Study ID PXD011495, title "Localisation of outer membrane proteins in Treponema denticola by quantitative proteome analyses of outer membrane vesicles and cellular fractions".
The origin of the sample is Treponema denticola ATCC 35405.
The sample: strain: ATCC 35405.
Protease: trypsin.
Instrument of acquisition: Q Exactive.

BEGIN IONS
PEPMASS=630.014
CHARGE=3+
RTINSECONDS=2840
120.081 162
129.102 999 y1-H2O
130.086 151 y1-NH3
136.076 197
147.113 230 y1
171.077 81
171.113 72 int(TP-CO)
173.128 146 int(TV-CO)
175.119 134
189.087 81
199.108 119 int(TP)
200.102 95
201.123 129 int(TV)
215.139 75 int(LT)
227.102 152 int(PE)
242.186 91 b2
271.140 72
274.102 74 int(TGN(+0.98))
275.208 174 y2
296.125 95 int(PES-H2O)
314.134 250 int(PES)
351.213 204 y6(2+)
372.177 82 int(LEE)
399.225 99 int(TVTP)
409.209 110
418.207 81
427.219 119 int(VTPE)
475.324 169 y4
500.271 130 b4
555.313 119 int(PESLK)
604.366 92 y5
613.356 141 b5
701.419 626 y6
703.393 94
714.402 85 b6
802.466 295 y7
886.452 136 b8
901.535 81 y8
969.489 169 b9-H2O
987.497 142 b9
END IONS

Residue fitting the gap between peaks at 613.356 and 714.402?
A difference of 101.046 is observed; it matches threonine (T), residue mass 101.048.

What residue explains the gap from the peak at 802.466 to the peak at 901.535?
The observed gap, 99.069, agrees with the residue mass of valine (V), 99.068.

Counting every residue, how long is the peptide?
The peptide has 17 residues.

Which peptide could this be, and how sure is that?
  KLEELTGN(+0.98)TVTPESLKK 98%

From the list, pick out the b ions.
b2, b4, b5, b6, b8 and b9.

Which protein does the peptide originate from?
(R)-2-hydroxyglutaryl-CoA dehydratase, beta subunit, putative (TDE_0389, Q73QQ4), residues 175 to 191.